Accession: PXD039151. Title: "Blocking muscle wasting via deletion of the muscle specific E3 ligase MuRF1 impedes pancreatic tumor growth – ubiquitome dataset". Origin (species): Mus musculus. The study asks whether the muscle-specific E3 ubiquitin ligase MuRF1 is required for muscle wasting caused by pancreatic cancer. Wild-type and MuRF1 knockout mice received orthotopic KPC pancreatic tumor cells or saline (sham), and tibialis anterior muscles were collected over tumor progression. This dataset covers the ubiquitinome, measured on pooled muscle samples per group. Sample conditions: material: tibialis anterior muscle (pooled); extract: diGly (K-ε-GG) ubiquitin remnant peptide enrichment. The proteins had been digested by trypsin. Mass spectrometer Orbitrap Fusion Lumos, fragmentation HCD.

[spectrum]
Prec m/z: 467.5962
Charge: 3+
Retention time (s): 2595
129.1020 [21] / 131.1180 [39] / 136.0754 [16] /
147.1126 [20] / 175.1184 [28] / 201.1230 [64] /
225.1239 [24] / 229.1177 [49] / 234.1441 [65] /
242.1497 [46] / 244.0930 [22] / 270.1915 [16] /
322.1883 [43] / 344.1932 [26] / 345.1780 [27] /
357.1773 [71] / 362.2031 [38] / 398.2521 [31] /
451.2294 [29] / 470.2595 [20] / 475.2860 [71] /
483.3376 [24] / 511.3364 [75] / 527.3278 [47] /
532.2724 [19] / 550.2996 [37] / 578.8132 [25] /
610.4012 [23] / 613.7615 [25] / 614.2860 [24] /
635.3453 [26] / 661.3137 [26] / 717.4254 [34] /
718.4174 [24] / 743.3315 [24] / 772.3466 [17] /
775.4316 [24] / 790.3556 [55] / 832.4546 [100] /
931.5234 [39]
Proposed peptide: LQDLVDK[+114.0429]LQSK [0.99]
Mods: a diglycine remnant of ubiquitin on K7 | Share of listed intensity explained: 53% | Bonds covered: 9 of 10 | Protein match: Myosin-1 (Myh1, Q5SX40) | Protein's organism: Mus musculus | Residues whose order the peaks leave open: L1-Q2
Marked peaks: y1-H2O 129.1020, y1 147.1126, int. DL-CO 201.1230, b2-NH3 225.1239, int. DL 229.1177, y2 234.1441, b2 242.1497, int. QD 244.0930, y3-H2O 344.1932, y3-NH3 345.1780, b3 357.1773, y3 362.2031, b4 470.2595, y4 475.2860, y10-H2O 2+ 635.3453, y5 717.4254, y6 832.4546, y7 931.5234